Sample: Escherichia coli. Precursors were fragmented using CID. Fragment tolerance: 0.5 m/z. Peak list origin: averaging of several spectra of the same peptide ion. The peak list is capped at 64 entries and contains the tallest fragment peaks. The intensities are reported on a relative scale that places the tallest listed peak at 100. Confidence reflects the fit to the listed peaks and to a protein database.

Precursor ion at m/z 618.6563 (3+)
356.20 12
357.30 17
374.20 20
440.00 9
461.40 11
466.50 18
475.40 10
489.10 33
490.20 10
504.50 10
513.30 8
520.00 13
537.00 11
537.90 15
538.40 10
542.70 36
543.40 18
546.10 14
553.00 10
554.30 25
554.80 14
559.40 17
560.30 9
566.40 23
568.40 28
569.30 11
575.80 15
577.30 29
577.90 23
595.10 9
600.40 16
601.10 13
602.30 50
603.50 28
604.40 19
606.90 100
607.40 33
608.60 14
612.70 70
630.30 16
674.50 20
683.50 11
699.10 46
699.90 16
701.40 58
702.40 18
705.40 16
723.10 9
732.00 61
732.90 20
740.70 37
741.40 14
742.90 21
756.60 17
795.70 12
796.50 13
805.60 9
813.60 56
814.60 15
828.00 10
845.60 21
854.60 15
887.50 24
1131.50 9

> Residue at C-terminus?
K (lysine).

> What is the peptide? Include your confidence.
EVNDHKPFWVIDQVK (very high, 99%)

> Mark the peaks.
374.20  y3
489.10  y4
602.30  y5
701.40  y6
887.50  y7
1131.50  y9
566.40  y9(2+)
630.30  y10(2+)
699.10  y11(2+)
756.60  y12(2+)
813.60  y13(2+)
542.70  y13(3+)
683.50  b11(2+)
740.70  b12(2+)
356.20  y3-H2O
568.40  b9-H2O(2+)
674.50  b11-H2O(2+)
732.00  b12-H2O(2+)
577.30  b9(2+) or b5-H2O
612.70  prec-H2O(3+)
490.20  y4 M+1
702.40  y6 M+1

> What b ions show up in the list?
b11 and b12.

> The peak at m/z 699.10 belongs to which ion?
m/z 699.10 = y11(2+); the last 11 residues (HKPFWVIDQVK), charge 2+.